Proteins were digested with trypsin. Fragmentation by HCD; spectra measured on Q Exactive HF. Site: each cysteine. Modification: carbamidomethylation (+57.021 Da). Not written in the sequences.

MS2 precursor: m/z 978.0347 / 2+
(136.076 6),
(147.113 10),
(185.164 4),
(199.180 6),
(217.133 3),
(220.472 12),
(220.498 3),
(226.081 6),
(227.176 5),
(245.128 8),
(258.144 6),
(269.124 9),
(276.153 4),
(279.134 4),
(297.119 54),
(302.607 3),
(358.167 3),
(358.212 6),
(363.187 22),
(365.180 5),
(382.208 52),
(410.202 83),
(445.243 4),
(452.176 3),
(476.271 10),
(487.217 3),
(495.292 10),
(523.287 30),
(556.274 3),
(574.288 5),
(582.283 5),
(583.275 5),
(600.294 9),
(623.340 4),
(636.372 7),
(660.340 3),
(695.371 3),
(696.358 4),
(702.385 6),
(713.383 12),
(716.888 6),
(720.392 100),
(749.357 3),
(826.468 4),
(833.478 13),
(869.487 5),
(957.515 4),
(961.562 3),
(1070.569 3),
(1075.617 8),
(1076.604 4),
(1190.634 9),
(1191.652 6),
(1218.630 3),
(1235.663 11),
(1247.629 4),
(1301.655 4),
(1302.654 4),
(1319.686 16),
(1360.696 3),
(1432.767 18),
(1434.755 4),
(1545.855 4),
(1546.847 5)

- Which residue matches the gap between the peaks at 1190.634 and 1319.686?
  Delta = 129.052; match: glutamate (E) (residue mass 129.043).

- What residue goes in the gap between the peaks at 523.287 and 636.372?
  The residue matching the gap of 113.085 is leucine or isoleucine (L/I), residue mass 113.084.

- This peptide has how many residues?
  A total of 17 residues.

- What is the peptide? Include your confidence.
  (pyro)-QNALIIEDNKIPFLSEK
Probability correct: 90%

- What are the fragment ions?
  147.113 = y1; 199.180 = int(LI-CO); 217.133 = int(PF-CO); 226.081 = b2; 227.176 = int(LI); 245.128 = int(PF); 258.144 = y2-H2O; 269.124 = a3; 276.153 = y2; 297.119 = b3; 358.212 = int(IPF); 363.187 = y3; 382.208 = a4; 410.202 = b4; 445.243 = int(PFLS); 476.271 = y4; 487.217 = int(EDNK); 495.292 = a5; 523.287 = b5; 574.288 = int(PFLSE); 623.340 = y5; 636.372 = b6; 660.340 = y11++; 702.385 = y6-H2O; 716.888 = y12++; 720.392 = y6; 833.478 = y7; 961.562 = y8; 1075.617 = y9; 1190.634 = y10; 1218.630 = b11-NH3; 1235.663 = b11; 1302.654 = y11-NH3; 1319.686 = y11; 1432.767 = y12; 1545.855 = y13; 1546.847 = y13 iso1

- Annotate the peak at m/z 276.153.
  Identity of m/z 276.153: y2 - the last 2 residues (EK), charge 1+.